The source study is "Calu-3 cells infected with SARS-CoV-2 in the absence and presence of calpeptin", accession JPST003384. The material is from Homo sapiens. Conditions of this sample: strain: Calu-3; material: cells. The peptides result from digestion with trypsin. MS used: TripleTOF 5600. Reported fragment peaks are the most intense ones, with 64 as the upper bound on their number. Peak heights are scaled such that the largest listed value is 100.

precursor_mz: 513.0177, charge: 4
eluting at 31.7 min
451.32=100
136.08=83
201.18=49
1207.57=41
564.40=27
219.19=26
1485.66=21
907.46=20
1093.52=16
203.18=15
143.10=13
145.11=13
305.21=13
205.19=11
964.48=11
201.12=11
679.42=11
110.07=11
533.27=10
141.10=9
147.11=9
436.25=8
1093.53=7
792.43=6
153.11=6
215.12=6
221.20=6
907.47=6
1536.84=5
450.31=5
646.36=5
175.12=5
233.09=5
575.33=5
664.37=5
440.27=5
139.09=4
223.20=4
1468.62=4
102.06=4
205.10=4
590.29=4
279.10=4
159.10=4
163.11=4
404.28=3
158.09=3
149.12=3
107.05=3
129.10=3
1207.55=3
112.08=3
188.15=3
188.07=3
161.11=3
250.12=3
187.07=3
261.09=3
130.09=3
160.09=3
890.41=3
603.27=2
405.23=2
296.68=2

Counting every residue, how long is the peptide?
It has 12 residues.

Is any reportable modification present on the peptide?
Yes. Mods: an iTRAQ 8-plex tag on the N-terminus and an iTRAQ 8-plex tag on K12.

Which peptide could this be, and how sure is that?
[iTRAQ8plex]-MRAEDGENYDIK[iTRAQ8plex], probability 0.99

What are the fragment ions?
y1 (451.32) | y2 (564.40) | y3 (679.42) | b1 (436.25) | b2++ (296.68) | b4 (792.43) | b5 (907.46) | b6 (964.48) | b7 (1093.53) | b8 (1207.57) | b10 (1485.66) | b2-NH3 (575.33) | b3-NH3 (646.36) | b10-NH3 (1468.62) | internal GE (187.07) | internal YD (279.10) | imm(E) (102.06) | imm(Y) (136.08)

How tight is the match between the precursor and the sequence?
The calculated m/z comes out at 513.0187, for an error of -2.0 ppm.